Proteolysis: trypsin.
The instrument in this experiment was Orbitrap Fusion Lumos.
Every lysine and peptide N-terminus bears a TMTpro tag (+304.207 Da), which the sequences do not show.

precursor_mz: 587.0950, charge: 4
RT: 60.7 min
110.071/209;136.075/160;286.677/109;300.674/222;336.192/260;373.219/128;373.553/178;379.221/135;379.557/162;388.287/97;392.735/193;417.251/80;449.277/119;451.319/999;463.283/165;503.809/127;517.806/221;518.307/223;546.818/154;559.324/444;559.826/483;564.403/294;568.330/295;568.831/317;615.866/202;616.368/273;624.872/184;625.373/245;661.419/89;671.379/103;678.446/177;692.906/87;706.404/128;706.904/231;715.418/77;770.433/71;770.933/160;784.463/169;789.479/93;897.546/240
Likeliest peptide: TGHALLHTLYQQNLK
Match confidence: firm
Alternatives: nothing close
PTMs: only the fixed ones
Formula: C94[13C]14H175N25[15N]4O28
Calculated monoisotopic mass: 2344.3512 Da
Error: -0.1 ppm
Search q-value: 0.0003
Residues whose order the peaks leave open: T1-G2
Fragment annotation:
m/z 110.071: H immonium
m/z 136.075: Y immonium
m/z 300.674: b3++
m/z 336.192: b4++
m/z 379.221: b8+++
m/z 379.557: b8+++ iso1
m/z 392.735: b5++
m/z 449.277: b6++
m/z 451.319: y1+
m/z 463.283: b2+
m/z 517.806: b7++
m/z 518.307: b7++ iso1
m/z 559.324: b8-H2O++
m/z 559.826: b8-H2O++ iso1
m/z 564.403: y2+
m/z 568.330: b8++
m/z 568.831: b8++ iso1
m/z 615.866: b9-H2O++
m/z 616.368: b9-H2O++ iso1
m/z 624.872: b9++
m/z 625.373: b9++ iso1
m/z 661.419: y3-NH3+
m/z 671.379: b4+
m/z 678.446: y3+
m/z 706.404: b10++
m/z 770.433: b11++
m/z 784.463: b5+
m/z 789.479: y4-NH3+
m/z 897.546: b6+